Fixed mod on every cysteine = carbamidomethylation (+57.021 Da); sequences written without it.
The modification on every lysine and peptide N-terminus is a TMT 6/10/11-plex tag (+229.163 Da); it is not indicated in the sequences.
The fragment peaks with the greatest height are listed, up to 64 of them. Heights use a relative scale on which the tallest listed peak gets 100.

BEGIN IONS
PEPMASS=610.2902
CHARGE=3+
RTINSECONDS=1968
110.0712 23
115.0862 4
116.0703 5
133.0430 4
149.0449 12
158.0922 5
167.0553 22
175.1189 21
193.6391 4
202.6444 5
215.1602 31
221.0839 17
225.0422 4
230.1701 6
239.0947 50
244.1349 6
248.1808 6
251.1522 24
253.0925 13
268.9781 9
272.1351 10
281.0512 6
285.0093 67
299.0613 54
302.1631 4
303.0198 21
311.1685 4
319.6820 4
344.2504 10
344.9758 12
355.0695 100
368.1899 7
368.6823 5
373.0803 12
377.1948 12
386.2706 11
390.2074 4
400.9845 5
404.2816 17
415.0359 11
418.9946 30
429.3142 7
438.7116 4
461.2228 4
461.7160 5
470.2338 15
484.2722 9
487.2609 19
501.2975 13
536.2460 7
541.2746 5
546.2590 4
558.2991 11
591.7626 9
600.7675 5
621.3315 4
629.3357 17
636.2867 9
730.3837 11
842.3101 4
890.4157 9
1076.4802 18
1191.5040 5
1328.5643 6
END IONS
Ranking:
- RN[Deamidated]HDGECTAAPTNR - confident, 99%
Modifications: deamidation on N2
Calculated mass: 1827.8485 Da
Backbone bonds with an ion: 11 of 13
From protein: Nuclear pore complex protein Nup160 (NUP160, Q12769)
Protein positions: 1160-1173
Taxon: Homo sapiens
Measured neutral mass: 1827.849 Da
Order not fixed by the main ion series: G5-E6, T12-N13
Annotation:
251.1522	b2++
110.0712	immonium H
175.1189	y1
487.2609	y4
1076.4802	y10
629.3357	y6
501.2975	b2
377.1948	b4++
730.3837	y7
386.2706	b1
558.2991	y5
272.1351	y2-NH3
591.7626	b8-H2O++
484.2722	b2-NH3
890.4157	y8
636.2867	b9++
368.1899	b4-H2O++
1328.5643	y12
230.1701	intact tag
244.1349	y4++
600.7675	b8++
158.0922	y1-NH3
368.6823	b4-NH3++
1191.5040	y11
541.2746	y5-NH3
461.7160	b6-NH3++
133.0430	immonium C(cam)
319.6820	b3++
621.3315	b3-NH3
193.6391	b1++
390.2074	y3
461.2228	b6-H2O++
311.1685	b3-NH3++

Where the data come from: Sampled organism(s): Homo sapiens. Sample details: strain: KKU-055; material: biliary tract cancer cells; extract: whole proteome. Enzyme: trypsin. MS instrument: Q Exactive.